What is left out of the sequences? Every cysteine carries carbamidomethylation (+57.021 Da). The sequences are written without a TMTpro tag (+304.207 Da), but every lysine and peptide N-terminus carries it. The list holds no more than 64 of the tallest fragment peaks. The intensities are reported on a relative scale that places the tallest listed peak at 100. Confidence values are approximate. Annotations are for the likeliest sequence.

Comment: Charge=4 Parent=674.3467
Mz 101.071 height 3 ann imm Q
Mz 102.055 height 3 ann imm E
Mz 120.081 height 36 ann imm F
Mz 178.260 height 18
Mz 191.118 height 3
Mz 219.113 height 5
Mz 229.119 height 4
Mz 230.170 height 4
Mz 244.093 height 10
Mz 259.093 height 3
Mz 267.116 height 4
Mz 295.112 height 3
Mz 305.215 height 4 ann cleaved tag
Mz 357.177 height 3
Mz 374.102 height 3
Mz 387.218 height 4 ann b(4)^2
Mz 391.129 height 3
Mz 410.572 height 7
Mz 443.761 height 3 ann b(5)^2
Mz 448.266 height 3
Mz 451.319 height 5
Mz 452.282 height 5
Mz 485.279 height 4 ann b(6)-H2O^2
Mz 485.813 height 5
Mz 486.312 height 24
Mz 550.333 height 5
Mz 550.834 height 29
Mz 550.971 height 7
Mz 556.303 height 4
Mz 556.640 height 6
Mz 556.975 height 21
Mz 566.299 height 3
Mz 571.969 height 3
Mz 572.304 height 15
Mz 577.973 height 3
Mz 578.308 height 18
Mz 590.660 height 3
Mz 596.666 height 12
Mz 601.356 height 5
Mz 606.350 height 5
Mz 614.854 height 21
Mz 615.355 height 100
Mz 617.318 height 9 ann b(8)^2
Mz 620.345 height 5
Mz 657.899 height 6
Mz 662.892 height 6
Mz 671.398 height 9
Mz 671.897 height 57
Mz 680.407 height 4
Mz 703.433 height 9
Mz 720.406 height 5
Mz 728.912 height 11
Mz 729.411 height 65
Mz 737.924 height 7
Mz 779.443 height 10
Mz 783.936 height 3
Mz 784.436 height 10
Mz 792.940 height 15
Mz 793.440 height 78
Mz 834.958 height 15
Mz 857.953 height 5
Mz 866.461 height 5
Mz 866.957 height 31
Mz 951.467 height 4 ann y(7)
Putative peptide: HLM(+15.99)ALTMDPLQTASVQWFER - 60%

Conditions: organism=Mus musculus. Sample conditions: material: heart. Enzyme used for proteolysis: trypsin. The measurements used Orbitrap Fusion Lumos as the mass spectrometer and HCD for fragmentation.